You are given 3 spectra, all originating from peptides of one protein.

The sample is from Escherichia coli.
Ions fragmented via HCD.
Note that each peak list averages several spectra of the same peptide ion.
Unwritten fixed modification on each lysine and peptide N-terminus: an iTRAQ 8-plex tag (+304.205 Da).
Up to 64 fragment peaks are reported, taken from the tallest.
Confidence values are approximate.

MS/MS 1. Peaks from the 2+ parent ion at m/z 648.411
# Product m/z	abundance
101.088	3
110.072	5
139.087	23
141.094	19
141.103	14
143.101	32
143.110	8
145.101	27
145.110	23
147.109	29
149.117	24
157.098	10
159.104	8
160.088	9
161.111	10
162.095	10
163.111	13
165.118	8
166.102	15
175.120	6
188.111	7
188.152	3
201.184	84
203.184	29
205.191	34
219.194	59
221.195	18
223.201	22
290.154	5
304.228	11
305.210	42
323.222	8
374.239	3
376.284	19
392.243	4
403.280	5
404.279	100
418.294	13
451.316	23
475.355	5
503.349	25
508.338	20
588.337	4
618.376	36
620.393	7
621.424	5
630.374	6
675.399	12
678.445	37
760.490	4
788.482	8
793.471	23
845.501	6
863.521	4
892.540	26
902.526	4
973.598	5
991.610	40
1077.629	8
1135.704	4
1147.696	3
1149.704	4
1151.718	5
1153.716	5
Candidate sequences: {"VVN[+0.9840]GLGK": 0.99}
Ion assignments: 451.316 [y1 +K], 508.338 [y2 +G], 621.424 [y3 +L], 678.445 [y4 +G], 793.471 [y5 +N[+0.9840]], 892.540 [y6 +V], 404.279 [b1 +V], 503.349 [b2 +V], 618.376 [b3 +N[+0.9840]], 675.399 [b4 +G], 788.482 [b5 +L], 845.501 [b6 +G], 376.284 [a1], 475.355 [a2], 760.490 [a5], 305.210 [tag ion]

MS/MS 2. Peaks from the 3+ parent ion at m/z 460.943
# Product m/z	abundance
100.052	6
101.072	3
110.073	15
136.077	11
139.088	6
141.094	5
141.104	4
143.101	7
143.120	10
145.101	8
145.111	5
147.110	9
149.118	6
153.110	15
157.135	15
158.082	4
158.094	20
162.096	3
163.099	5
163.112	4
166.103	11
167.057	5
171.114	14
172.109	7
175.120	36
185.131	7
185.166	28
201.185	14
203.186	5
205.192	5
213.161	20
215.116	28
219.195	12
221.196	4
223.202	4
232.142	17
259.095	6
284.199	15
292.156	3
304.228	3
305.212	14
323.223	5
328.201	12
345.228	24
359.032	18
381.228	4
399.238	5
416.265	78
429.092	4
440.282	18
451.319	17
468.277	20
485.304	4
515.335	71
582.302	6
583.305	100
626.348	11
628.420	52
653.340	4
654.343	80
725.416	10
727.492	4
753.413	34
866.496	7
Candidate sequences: {"YDAVLVAIGR": 0.99}
Ion assignments: 175.120 [y1 +R], 232.142 [y2 +G], 345.228 [y3 +I], 416.265 [y4 +A], 515.335 [y5 +V], 628.420 [y6 +L], 727.492 [y7 +V], 468.277 [b1 +Y], 583.305 [b2 +D], 654.343 [b3 +A], 753.413 [b4 +V], 866.496 [b5 +L], 158.094 [y1-NH3], 215.116 [y2-NH3], 328.201 [y3-NH3], 399.238 [y4-NH3], 440.282 [a1], 626.348 [a3], 725.416 [a4], 143.120 [internal AV-CO], 157.135 [internal AI-CO], 171.114 [internal AV], 185.131 [internal AI], 185.166 [internal VL-CO], 213.161 [internal VL], 284.199 [internal AVL], 136.077 [Imm-Y], 305.212 [tag ion]

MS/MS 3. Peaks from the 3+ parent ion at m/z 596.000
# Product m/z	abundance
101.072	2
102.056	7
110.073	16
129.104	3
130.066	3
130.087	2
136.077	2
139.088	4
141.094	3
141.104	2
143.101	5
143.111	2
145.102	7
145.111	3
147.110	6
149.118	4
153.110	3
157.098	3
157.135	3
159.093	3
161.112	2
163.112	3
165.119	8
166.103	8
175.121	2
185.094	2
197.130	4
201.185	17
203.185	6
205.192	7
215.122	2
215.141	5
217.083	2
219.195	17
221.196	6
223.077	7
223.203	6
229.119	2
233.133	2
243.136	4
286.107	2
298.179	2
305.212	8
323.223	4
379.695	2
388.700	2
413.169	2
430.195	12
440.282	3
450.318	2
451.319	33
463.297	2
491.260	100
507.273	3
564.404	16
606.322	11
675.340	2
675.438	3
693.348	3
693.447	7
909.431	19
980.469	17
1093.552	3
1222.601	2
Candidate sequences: {"WDSTDALELK": 0.99}
Ion assignments: 451.319 [y1 +K], 564.404 [y2 +L], 693.447 [y3 +E], 606.322 [b2 +WD], 693.348 [b3 +S], 909.431 [b5 +TD], 980.469 [b6 +A], 1093.552 [b7 +L], 1222.601 [b8 +E], 675.438 [y3-H2O], 675.340 [b3-H2O], 463.297 [a1], 102.056 [Imm-E], 159.093 [Imm-W], 305.212 [tag ion]

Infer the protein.
Dihydrolipoyl dehydrogenase (lpdA, P0A9P0).

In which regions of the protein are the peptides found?
VVNGLGK (112-118), WDSTDALELK (163-172), YDAVLVAIGR (264-273).

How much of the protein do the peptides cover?
They account for 27 of the protein's 474 residues (6%).